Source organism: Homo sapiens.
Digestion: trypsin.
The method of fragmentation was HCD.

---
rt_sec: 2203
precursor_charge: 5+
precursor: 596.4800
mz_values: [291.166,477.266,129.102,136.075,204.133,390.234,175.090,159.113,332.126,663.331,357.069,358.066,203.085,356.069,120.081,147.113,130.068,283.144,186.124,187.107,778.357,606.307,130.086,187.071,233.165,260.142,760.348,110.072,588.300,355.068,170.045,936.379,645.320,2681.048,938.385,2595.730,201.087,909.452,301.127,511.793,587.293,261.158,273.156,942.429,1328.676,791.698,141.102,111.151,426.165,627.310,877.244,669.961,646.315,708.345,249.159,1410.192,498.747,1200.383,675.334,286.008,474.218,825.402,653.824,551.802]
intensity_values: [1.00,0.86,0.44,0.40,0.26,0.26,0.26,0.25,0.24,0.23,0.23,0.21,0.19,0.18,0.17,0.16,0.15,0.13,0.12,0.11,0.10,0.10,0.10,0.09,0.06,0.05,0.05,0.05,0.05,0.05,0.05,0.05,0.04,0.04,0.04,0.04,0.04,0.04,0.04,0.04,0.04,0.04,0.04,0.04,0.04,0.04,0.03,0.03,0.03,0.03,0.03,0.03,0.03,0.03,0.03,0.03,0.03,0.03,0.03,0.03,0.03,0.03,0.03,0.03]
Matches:
1. MAEMKTEDGKVEKHYLFYDGESVSGK (confidence 90%)
Mods: none; Precursor error: -6.8 ppm; Explained intensity: 73%; Species: Homo sapiens; Stretches of unproven order: M1-A2, M4-D8, G9-Y18
Ion assignments:
m/z 147.113: y1
m/z 204.133: y2
m/z 291.166: y3
m/z 390.234: y4
m/z 477.266: y5
m/z 606.307: y6
m/z 663.331: y7
m/z 778.357: y8
m/z 203.085: b2
m/z 332.126: b3
m/z 936.379: b8
m/z 791.698: b20^3+
m/z 129.102: y1-18
m/z 130.086: y1-17
m/z 186.124: y2-18
m/z 187.107: y2-17
m/z 273.156: y3-18
m/z 588.300: y6-18
m/z 645.320: y7-18
m/z 760.348: y8-18
m/z 175.090: a2
m/z 187.071: int GE
m/z 201.087: int AE
m/z 233.165: int LF-28
m/z 260.142: int MK
m/z 261.158: int LF
m/z 301.127: int HY
m/z 426.165: int FYD
m/z 474.218: int KTED
m/z 110.072: H immonium
m/z 120.081: F immonium
m/z 136.075: Y immonium